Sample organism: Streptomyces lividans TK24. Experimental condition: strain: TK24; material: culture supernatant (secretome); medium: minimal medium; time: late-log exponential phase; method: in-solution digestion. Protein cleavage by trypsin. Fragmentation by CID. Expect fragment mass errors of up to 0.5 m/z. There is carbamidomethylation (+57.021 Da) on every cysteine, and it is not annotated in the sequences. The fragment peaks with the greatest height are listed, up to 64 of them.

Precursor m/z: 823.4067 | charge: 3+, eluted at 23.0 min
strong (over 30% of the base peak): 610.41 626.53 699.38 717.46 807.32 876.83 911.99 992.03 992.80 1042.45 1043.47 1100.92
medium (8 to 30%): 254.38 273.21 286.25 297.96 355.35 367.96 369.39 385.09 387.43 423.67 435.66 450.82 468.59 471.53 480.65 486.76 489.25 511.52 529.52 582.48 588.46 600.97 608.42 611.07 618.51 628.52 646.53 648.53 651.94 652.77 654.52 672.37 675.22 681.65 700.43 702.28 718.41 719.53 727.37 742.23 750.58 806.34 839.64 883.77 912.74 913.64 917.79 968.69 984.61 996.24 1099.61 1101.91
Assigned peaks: 648.53 = y5 | 719.53 = y6 +A | 1100.92 = y11 | 742.23 = y15++ | 876.83 = y18++ +PTA | 911.99 = y19++ +A | 992.03 = y20++ +C | 1042.45 = y21++ +T | 646.53 = b6 | 717.46 = b7 +A | 471.53 = y4-NH3 | 254.38 = b3-H2O | 468.59 = b5-H2O | 628.52 = b6-H2O | 968.69 = b10-H2O | 718.41 = b7 isotope | 1101.91 = y11 isotope
Interpretation: AVTLTCAPTASGTHPAAAAACAELR
Probability: 90%
Mods: only the fixed ones
Chemical formula: C102H170N32O35S2
Calculated mass: 2467.1948 Da
Species: Streptomyces lividans